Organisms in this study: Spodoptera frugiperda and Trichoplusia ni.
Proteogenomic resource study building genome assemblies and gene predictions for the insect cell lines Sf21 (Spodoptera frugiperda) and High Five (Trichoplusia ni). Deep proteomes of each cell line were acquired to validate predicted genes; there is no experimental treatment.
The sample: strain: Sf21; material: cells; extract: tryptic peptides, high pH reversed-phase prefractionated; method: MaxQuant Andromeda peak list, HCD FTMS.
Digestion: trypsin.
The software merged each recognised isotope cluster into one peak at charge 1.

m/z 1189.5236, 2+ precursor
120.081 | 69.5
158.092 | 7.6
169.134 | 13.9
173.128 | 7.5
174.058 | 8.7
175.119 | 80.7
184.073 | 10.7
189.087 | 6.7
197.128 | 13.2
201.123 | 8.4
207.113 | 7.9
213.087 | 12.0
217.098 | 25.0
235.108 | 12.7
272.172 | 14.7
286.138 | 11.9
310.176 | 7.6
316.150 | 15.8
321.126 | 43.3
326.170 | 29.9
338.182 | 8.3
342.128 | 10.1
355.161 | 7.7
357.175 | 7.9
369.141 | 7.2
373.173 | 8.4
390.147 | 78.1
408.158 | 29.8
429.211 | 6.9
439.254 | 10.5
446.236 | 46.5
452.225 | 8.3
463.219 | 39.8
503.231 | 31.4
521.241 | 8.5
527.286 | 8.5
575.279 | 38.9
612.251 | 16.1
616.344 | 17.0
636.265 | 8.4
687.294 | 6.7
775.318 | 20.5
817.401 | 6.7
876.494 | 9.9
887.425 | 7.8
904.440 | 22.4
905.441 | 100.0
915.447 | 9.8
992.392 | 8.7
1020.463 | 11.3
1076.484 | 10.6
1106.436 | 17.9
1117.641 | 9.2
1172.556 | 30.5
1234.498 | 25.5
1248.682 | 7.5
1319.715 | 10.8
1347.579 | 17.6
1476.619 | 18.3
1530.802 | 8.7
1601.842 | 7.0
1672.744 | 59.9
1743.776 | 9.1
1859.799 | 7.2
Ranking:
1. (ac)-MFSIDAPVEIQNSEYC(cam)NYR [secure, 99%]
PTMs: acetylation on the N-terminus and carbamidomethylation on C16; Chemical formula: C103H152N26O35S2; Calculated mass: 2377.0355 Da; Mass error: -1.2 ppm; Intensity explained: 42%; Backbone bonds with an ion: 10 of 18; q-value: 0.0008; Order not shown by the fragments: A6-E14
Assignments:
175.119  y1
390.147  b3-H2O
120.081  imm F
321.126  b2
463.219  int. FSID
503.231  b4-H2O
326.170  int. PVE
408.158  b3
775.318  y5
612.251  y4
316.150  int. SID
1020.463  y17-H2O²⁺
439.254  int. PVEI
174.058  b1
521.241  b4
636.265  b5
338.182  y2
452.225  y3
158.092  y1-NH3